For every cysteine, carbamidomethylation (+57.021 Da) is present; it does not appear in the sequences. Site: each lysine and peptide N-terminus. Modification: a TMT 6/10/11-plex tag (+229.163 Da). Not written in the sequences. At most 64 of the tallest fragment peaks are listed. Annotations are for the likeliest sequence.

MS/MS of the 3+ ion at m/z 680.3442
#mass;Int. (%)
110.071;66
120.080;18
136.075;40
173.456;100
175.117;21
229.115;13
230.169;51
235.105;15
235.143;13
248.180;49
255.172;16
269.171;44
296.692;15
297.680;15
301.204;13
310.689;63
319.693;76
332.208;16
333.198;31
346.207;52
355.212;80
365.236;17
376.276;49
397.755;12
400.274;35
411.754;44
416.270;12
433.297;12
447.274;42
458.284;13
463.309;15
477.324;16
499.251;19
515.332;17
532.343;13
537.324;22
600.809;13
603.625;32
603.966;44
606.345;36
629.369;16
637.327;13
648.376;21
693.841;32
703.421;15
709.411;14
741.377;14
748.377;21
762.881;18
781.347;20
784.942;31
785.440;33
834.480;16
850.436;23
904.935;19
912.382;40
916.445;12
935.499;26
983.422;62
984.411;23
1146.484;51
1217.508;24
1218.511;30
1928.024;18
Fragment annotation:
175.12 → y1
781.35 → y6
912.38 → y7
983.42 → y8
1146.48 → y9
1217.51 → y10
301.20 → b1
400.27 → b2
537.32 → b3
269.17 → b3^2
319.69 → b4^2
709.41 → b5
355.21 → b5^2
411.75 → b6^2
447.27 → b7^2
310.69 → b4-H2O^2
346.21 → b5-H2O^2
235.11 → AY internal
110.07 → immonium H
120.08 → immonium F
136.08 → immonium Y
230.17 → cleaved tag
1218.51 → y10+i
Proposed peptides:
  AVHTALAYAMNEEFSR - 99%
Modifications: only the fixed ones | Cleavages seen: 11 of 15 | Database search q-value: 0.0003 | Protein: Vesicle-associated membrane protein 711 (VAMP711, O49377) | Position in protein: 94-109 | Neutral mass: 2038.011 Da | Order not fixed by the main ion series: N11-S15

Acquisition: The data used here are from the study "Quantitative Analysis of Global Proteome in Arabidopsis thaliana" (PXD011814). Species: Arabidopsis thaliana. Recorded for this sample: material: seedling. The peptides result from digestion with trypsin. The instrument in this experiment was Q Exactive; ions were fragmented by HCD.